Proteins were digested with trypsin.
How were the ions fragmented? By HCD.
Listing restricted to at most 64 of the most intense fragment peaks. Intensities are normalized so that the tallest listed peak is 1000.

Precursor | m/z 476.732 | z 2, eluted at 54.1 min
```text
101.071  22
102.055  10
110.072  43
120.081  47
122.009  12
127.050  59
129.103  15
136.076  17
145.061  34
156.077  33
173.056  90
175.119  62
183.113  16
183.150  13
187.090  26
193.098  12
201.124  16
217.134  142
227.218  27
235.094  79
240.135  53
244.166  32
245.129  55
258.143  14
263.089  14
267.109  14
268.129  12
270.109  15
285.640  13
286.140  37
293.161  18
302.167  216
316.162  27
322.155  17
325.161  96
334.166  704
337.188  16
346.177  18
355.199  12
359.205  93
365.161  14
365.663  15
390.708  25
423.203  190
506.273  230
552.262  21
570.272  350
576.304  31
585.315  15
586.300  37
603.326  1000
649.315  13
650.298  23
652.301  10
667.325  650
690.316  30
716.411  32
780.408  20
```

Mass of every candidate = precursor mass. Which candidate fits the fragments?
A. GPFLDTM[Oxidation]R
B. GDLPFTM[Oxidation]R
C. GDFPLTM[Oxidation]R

Option B. Tally of matched b and y ions: 3 for A, 11 for B and 6 for C.

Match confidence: almost certain
Explained peaks: 120.081 immonium F | 145.061 a2 | 173.056 b2 | 175.119 y1 | 217.134 internal-PF-CO | 245.129 internal-PF | 258.143 a3 | 268.129 b3-H2O | 285.640 y4++ | 286.140 b3 | 302.167 y5-CH4SO++ | 322.155 y2 | 325.161 y5-H2O++ | 334.166 y5++ | 346.177 internal-PFT | 359.205 y3-CH4SO | 390.708 y6++ | 423.203 y3 | 506.273 y4-CH4SO | 552.262 y4-H2O | 570.272 y4 | 603.326 y5-CH4SO | 649.315 y5-H2O | 650.298 y5-NH3 | 667.325 y5 | 716.411 y6-CH4SO | 780.408 y6